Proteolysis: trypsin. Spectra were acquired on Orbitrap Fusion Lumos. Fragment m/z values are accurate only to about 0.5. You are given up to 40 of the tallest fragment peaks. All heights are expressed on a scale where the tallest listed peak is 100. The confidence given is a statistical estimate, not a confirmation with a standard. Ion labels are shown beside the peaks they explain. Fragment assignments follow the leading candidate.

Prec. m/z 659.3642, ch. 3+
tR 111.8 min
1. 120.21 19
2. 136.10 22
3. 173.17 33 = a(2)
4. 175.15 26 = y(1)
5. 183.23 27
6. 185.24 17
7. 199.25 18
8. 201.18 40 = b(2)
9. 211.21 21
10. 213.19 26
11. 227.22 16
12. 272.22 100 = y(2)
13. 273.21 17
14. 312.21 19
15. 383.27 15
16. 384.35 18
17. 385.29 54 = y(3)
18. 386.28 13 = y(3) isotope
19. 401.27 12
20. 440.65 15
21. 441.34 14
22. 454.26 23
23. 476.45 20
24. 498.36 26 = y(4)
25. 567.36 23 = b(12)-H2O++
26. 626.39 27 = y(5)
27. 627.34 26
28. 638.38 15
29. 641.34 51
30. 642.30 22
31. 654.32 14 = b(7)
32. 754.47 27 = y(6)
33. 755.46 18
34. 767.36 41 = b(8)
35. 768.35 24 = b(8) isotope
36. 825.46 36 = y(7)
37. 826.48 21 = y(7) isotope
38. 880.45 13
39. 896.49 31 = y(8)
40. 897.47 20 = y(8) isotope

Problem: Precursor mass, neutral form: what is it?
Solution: 1975.071 Da. Working: subtract the proton mass 1.00728 from the m/z, then multiply by 3.

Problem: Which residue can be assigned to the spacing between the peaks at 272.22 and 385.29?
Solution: The step is 113.07; leucine or isoleucine (L/I) has residue mass 113.08 and matches it.

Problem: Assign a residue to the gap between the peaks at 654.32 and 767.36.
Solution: Between the peaks lies a gap of 113.04, matching leucine or isoleucine (L/I), for which the residue mass is 113.08.

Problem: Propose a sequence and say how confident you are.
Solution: {"AEPDVAALAELAAQQLLPR": "99%"}

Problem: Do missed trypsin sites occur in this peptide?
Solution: Missed cleavages: none.

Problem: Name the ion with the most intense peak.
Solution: m/z 272.22 = y(2); the last 2 residues (PR), charge 1+.

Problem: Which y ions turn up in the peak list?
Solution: y1, y2, y3, y4, y5, y6, y7 and y8.